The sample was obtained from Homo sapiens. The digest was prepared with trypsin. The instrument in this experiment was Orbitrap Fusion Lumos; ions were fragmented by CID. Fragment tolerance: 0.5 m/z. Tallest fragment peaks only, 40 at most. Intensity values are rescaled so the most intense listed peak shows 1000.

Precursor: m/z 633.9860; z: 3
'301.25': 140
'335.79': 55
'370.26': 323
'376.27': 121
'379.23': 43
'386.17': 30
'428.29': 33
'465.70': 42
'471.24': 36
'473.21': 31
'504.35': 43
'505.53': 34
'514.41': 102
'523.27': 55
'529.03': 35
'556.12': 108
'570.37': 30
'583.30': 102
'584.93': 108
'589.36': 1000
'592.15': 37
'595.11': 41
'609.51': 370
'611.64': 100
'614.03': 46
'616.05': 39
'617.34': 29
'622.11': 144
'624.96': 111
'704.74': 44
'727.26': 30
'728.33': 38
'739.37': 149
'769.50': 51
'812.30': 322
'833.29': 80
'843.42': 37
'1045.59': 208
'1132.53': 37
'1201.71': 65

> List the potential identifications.
(tmt)-LNLGTDSDSS(ph)PQK(tmt) 98%

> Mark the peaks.
376.27	y(1)
504.35	y(2)
301.25	y(3)++
428.29	y(5)++
570.37	b(3)
728.33	b(5)
843.42	b(6)
465.70	b(7)++
1045.59	b(8)
523.27	b(8)++
1132.53	b(9)
583.30	y(3)-H2O
335.79	y(4)-H3PO4++
379.23	y(5)-H3PO4++
609.51	b(4)-H2O
514.41	b(8)-H2O++
1201.71	b(10)-H3PO4

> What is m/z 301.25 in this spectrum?
The m/z 301.25 peak is y(3)++, meaning the last 3 residues (PQK), charge 2+.

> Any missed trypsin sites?
Zero.